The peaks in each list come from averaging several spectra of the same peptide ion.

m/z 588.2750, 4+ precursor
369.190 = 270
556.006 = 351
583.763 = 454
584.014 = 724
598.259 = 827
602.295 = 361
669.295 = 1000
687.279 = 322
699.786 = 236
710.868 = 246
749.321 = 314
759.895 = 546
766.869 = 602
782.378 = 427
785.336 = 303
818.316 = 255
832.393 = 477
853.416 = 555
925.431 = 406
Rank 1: EHSFWMSEIHNVAIADNHGR, almost certain
Mods: none
Calculated monoisotopic mass: 2349.0709 Da
Bond coverage: 11 of 19
Labelled peaks: 369.190 -> y3; 556.006 -> y19^4; 583.763 -> precursor-H2O^4; 584.014 -> precursor-NH3^4; 598.259 -> y5; 602.295 -> y11^2; 669.295 -> y6; 687.279 -> b5; 699.786 -> b11^2; 749.321 -> b12^2; 766.869 -> y14^2; 782.378 -> y7; 818.316 -> b6; 832.393 -> y15^2; 853.416 -> y8; 925.431 -> y16^2

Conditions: Species: Zea mays. MS2 fragmentation method: CID.